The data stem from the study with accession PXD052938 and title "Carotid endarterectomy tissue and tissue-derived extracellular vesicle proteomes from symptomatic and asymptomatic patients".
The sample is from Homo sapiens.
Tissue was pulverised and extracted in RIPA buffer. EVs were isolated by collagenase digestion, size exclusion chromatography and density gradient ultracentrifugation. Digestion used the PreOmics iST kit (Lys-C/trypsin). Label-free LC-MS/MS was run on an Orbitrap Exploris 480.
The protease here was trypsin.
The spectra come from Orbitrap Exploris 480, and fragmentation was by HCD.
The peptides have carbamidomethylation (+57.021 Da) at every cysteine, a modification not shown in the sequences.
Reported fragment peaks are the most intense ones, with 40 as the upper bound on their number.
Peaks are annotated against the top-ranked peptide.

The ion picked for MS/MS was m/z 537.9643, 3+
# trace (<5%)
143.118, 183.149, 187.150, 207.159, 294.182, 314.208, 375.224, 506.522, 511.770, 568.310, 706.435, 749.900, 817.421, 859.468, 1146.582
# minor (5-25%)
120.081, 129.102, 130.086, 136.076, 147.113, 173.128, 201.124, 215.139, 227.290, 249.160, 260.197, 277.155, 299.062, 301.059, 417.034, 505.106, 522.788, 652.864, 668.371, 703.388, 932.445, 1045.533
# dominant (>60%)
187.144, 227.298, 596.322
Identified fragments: 147.11 [y1 +K], 294.18 [y2 +F], 859.47 [y7], 511.77 [y8^2 +Y], 568.31 [y9^2 +L], 668.37 [y11^2 +SL], 749.90 [y12^2 +Y], 277.16 [b2 +LY], 129.10 [y1-H2O], 130.09 [y1-NH3], 249.16 [a2], 120.08 [imm(F)], 136.08 [imm(Y)]
Putative peptide: LYSLLYHSDIIFK, firm, 99%
Modifications: none
Calculated monoisotopic mass: 1610.8708 Da
Source protein: Cytochrome P450 4X1 (CYP4X1, Q8N118)
Protein positions: 227-239
Taxon: Homo sapiens
Measured neutral mass: 1610.871 Da